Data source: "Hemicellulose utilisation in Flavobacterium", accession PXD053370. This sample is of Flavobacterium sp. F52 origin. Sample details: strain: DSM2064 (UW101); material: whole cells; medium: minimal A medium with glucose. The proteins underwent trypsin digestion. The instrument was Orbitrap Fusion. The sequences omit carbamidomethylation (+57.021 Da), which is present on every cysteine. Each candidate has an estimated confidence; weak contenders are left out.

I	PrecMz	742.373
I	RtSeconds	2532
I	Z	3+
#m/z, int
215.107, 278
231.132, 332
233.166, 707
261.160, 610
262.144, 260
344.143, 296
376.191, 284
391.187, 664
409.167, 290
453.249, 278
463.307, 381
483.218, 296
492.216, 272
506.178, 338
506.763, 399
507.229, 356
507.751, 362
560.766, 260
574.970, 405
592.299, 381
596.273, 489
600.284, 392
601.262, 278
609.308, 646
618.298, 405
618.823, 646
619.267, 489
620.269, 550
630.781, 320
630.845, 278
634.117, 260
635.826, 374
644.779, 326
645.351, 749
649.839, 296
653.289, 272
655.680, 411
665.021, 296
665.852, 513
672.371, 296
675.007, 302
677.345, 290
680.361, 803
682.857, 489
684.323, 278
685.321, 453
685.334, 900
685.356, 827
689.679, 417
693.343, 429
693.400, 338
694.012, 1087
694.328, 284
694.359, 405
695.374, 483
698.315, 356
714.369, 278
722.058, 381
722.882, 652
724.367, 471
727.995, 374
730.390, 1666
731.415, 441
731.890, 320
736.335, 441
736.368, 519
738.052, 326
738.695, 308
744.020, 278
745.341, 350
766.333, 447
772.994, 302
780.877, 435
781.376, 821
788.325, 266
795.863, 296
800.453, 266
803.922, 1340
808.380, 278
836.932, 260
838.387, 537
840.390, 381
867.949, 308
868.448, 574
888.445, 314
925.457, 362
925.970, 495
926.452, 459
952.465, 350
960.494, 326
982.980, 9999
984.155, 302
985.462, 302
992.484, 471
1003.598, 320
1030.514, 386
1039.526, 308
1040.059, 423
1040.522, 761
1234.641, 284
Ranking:
1. FLN[+0.9840]DQFPKPLSVGPMAGFMK (moderate)
2. FLNDQ[+0.9840]FPKPLSVGPMAGFMK (very low)
Measured neutral mass: 2224.097 Da
Identified fragments, assuming the first: y6 (684.32); y7 (781.38); y7²⁺ (391.19); y8 (838.39); y12 (1234.64); y14²⁺ (730.39); y15²⁺ (803.92); y16²⁺ (867.95); y17²⁺ (925.46); y18²⁺ (982.98); y19²⁺ (1039.53); b2 (261.16); b3 (376.19); b5 (619.27); b6 (766.33); b12²⁺ (694.36); b13²⁺ (722.88); b15²⁺ (836.93); y12-NH3²⁺ (609.31); y19-H2O²⁺ (1030.51); b5-H2O (601.26); b11-H2O²⁺ (635.83); b12-H2O²⁺ (685.36); b13-NH3²⁺ (714.37); a2 (233.17); prec-H2O³⁺ (736.37); int LN[+0.9840]D (344.14); y16²⁺ 13C (868.45)